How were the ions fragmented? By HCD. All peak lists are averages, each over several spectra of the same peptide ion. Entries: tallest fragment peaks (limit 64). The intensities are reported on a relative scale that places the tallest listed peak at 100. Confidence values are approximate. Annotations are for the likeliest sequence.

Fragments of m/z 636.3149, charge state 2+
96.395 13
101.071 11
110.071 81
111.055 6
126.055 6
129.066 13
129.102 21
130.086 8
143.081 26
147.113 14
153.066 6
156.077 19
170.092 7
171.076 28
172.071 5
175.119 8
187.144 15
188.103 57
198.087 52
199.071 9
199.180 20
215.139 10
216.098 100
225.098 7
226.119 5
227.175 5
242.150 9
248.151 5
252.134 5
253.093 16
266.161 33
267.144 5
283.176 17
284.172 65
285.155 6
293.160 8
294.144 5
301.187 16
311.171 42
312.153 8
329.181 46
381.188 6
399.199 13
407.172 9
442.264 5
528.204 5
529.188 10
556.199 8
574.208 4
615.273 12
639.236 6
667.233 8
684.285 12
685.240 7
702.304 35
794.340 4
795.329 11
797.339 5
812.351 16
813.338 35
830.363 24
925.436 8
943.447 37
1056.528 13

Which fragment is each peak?
147.113 (y1+), 284.172 (y2+), 399.199 (y3+), 615.273 (y5+), 702.304 (y6+), 830.363 (y7+), 943.447 (y8+), 1056.528 (y9+), 216.098 (b2+), 329.181 (b3+), 442.264 (b4+), 129.102 (y1-H2O+), 130.086 (y1-NH3+), 266.161 (y2-H2O+), 267.144 (y2-NH3+), 381.188 (y3-H2O+), 812.351 (y7-H2O+), 813.338 (y7-NH3+), 407.172 (y7-NH3++), 925.436 (y8-H2O+), 198.087 (b2-H2O+), 199.071 (b2-NH3+), 311.171 (b3-H2O+), 312.153 (b3-NH3+), 188.103 (a2+), 301.187 (a3+), 187.144 (internal-TL-CO), 199.180 (internal-LI-CO), 215.139 (internal-TL), 225.098 (internal-DH-CO), 227.175 (internal-LI), 242.150 (internal-IQ), 253.093 (internal-DH), 101.071 (immonium Q), 110.071 (immonium H)

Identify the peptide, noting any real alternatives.
NTLIQSSEDHK
Estimated confidence: 0.99

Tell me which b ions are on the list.
b2, b3 and b4.

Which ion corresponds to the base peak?
m/z 216.098 represents b2+, namely the first 2 residues (NT), charge 1+.